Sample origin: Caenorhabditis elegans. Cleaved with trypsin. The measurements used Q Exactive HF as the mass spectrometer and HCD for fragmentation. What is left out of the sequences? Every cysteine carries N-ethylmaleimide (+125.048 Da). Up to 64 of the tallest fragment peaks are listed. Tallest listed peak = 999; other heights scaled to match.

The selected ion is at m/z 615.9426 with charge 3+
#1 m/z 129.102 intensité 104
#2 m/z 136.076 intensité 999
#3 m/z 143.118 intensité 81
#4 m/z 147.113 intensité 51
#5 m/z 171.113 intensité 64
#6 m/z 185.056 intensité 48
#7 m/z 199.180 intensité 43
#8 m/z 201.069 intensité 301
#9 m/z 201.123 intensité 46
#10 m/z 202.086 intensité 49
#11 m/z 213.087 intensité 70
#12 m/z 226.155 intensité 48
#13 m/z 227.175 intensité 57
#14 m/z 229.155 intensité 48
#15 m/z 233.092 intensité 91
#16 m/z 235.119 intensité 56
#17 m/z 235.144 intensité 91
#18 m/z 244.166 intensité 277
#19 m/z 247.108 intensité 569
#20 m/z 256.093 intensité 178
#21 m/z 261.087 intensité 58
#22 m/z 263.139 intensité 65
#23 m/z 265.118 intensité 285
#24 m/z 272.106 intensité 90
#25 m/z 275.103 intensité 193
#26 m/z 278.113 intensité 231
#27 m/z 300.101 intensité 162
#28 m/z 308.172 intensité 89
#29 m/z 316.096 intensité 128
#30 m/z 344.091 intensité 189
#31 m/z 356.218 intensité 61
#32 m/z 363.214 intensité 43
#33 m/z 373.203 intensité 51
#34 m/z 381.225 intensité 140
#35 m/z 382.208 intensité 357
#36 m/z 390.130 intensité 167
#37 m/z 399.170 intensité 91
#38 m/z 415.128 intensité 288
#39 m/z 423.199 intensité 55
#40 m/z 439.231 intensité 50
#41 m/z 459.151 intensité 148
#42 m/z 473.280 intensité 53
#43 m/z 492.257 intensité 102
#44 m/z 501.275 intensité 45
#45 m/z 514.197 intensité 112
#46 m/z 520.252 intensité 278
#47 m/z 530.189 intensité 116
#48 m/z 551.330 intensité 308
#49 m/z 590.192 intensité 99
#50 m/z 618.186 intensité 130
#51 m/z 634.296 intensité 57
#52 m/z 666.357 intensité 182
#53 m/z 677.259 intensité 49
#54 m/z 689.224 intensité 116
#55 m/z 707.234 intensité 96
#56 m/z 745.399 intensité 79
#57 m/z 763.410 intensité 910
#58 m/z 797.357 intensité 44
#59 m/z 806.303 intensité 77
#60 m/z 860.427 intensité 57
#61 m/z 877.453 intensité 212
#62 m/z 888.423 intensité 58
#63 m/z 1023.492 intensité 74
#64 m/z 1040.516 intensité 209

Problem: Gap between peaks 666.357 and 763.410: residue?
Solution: The gap amounts to 97.053; the matching residue is proline (P) at residue mass 97.053.

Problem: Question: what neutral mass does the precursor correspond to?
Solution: 1844.806 Da. Working: subtract the proton mass 1.00728 from the m/z, then multiply by 3.

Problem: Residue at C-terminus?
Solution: Lysine, symbol K.

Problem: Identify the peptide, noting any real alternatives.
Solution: EYDCAVYNPDGIHPK
Estimated confidence: high

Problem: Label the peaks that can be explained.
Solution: y1+ 147.113, y2+ 244.166, y3+ 381.225, y5+ 551.330, y6+ 666.357, y7+ 763.410, y7++ 382.208, y8+ 877.453, y8++ 439.231, y9+ 1040.516, b5+ 707.234, b6+ 806.303, y1-H2O+ 129.102, y2-H2O+ 226.155, y3-H2O+ 363.214, y7-H2O+ 745.399, y7-H2O++ 373.203, y8-NH3+ 860.427, y9-NH3+ 1023.492, b2-H2O+ 275.103, b3-H2O+ 390.130, b4-H2O+ 618.186, b5-H2O+ 689.224, a2+ 265.118, int. AV-CO 143.118, int. AV 171.113, int. PD 213.087, int. HP 235.119, int. VY-CO 235.144, int. VY 263.139, int. CA-CO 272.106, int. YN 278.113, int. CA 300.101, int. GIH 308.172, int. DC-CO 316.096, int. DC 344.091, int. CAV 399.170, int. DCA 415.128, int. DGIH 423.199, int. DCAV 514.197, int. PDGIH 520.252, immonium Y 136.076

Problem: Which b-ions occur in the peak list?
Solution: b5 and b6.

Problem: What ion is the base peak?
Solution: The peak at m/z 136.076 belongs to immonium Y, i.e. the immonium ion of tyrosine.

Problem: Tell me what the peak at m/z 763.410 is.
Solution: You are looking at y7+ at m/z 763.410, which corresponds to the last 7 residues (PDGIHPK), charge 1+.

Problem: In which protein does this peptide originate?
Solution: Glutamate dehydrogenase (gdh-1, Q23621), residues 310 to 324.